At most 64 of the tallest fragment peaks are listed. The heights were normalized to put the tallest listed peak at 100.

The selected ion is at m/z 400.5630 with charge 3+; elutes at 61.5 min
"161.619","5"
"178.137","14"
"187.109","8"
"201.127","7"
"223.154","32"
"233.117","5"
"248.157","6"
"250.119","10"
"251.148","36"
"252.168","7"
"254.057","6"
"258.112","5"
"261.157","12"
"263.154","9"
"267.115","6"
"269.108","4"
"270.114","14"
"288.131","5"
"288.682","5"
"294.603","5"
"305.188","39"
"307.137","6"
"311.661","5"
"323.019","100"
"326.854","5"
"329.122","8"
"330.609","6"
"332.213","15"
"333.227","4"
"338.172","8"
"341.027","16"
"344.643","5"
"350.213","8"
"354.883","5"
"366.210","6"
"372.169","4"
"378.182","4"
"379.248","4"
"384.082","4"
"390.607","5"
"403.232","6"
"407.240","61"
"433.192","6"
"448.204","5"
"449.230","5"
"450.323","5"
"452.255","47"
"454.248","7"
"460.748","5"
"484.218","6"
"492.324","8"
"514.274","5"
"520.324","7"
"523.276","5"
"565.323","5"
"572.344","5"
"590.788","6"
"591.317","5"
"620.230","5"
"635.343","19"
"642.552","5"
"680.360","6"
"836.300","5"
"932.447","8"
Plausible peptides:
* HLVGIDIFTGK [0.99]
Modified residues: none | Molecular formula: C56H90N14O15 | Intensity explained: 42% | Bond coverage: 7 of 10 | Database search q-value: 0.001 | Peptide ends: one end was not made by the enzyme
Fragment ions: 187.109: y2-NH3, 223.154: a2, 251.148: b2, 261.157: IF internal, 305.188: y3, 332.213: b3-H2O, 350.213: b3, 407.240: b4, 452.255: y4, 520.324: b5, 565.323: y5, 635.343: b6, 680.360: y6

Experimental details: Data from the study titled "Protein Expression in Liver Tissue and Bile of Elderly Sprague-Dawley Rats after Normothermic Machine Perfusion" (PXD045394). The sample was obtained from Rattus norvegicus. The study asks how donor age affects liver graft quality during normothermic ex vivo machine perfusion. Livers from 3- and 12-month-old rats were either perfused for 6 hours at 37 °C or kept in static cold storage as reference (6 per group). Liver tissue and bile after perfusion were analysed by label-free proteomics. Liver tissue homogenized and lyophilized; bile after 6 h perfusion; FASP digestion and desalting; nanoHPLC (UltiMate 3000) coupled to ESI-QTOF Impact II; ProteinScape label-free quantification, emPAI for bile. Conditions of this sample: strain: Sprague-Dawley; material: liver tissue. Protein digestion was performed with trypsin. Instrument of acquisition: impact II.